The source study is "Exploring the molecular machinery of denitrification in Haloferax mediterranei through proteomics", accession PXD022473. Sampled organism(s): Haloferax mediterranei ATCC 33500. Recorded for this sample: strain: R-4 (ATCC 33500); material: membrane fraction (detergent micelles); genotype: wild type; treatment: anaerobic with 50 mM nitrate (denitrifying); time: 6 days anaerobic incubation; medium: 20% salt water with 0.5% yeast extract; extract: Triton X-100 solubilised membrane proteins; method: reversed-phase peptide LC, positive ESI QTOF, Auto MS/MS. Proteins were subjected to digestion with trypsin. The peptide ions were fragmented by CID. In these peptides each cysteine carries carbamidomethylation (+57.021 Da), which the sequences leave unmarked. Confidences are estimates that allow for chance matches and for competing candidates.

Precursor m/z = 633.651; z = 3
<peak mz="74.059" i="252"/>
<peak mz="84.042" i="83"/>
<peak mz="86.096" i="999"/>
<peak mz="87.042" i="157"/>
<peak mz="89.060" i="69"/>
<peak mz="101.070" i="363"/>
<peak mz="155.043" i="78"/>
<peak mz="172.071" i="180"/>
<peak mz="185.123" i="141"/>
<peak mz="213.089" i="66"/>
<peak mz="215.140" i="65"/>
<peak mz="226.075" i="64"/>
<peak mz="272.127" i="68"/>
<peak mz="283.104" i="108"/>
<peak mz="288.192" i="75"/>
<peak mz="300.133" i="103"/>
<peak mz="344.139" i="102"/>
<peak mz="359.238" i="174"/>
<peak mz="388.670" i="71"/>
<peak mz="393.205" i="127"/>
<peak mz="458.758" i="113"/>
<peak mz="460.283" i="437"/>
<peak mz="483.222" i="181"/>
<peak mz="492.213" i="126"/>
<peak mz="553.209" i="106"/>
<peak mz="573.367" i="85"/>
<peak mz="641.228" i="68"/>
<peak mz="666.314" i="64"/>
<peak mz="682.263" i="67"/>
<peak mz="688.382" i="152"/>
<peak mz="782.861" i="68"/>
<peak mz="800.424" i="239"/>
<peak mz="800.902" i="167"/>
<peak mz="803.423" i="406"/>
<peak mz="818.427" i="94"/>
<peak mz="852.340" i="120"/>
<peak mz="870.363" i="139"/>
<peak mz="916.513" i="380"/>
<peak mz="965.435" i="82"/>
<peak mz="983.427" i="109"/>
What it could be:
#1 GNQPDEQTLLDDLTALR [secure, 99%]
Modified residues: none; Theoretical neutral mass: 1897.9381 Da; Bonds covered: 8 of 16; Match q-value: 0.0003; Species: Haloferax mediterranei; Precursor neutral mass: 1897.931 Da; Residues the ladder does not order: G1-N2, P4-T8, A15-R17
Fragment matches:
<peak mz="74.059" i="252"/> Imm-T
<peak mz="84.042" i="83"/> n/a
<peak mz="86.096" i="999"/> Imm-L/I
<peak mz="87.042" i="157"/> n/a
<peak mz="89.060" i="69"/> n/a
<peak mz="101.070" i="363"/> Imm-Q
<peak mz="155.043" i="78"/> b2-NH3
<peak mz="172.071" i="180"/> b2
<peak mz="185.123" i="141"/> n/a
<peak mz="213.089" i="66"/> n/a
<peak mz="215.140" i="65"/> int TL
<peak mz="226.075" i="64"/> n/a
<peak mz="272.127" i="68"/> n/a
<peak mz="283.104" i="108"/> b3-NH3
<peak mz="288.192" i="75"/> n/a
<peak mz="300.133" i="103"/> b3
<peak mz="344.139" i="102"/> n/a
<peak mz="359.238" i="174"/> y3
<peak mz="388.670" i="71"/> n/a
<peak mz="393.205" i="127"/> y7-H2O 2+
<peak mz="458.758" i="113"/> y8 2+
<peak mz="460.283" i="437"/> y4
<peak mz="483.222" i="181"/> n/a
<peak mz="492.213" i="126"/> n/a
<peak mz="553.209" i="106"/> n/a
<peak mz="573.367" i="85"/> y5
<peak mz="641.228" i="68"/> n/a
<peak mz="666.314" i="64"/> n/a
<peak mz="682.263" i="67"/> n/a
<peak mz="688.382" i="152"/> n/a
<peak mz="782.861" i="68"/> n/a
<peak mz="800.424" i="239"/> y14 2+
<peak mz="800.902" i="167"/> n/a
<peak mz="803.423" i="406"/> y7
<peak mz="818.427" i="94"/> n/a
<peak mz="852.340" i="120"/> b8-H2O
<peak mz="870.363" i="139"/> b8
<peak mz="916.513" i="380"/> y8
<peak mz="965.435" i="82"/> b9-H2O
<peak mz="983.427" i="109"/> b9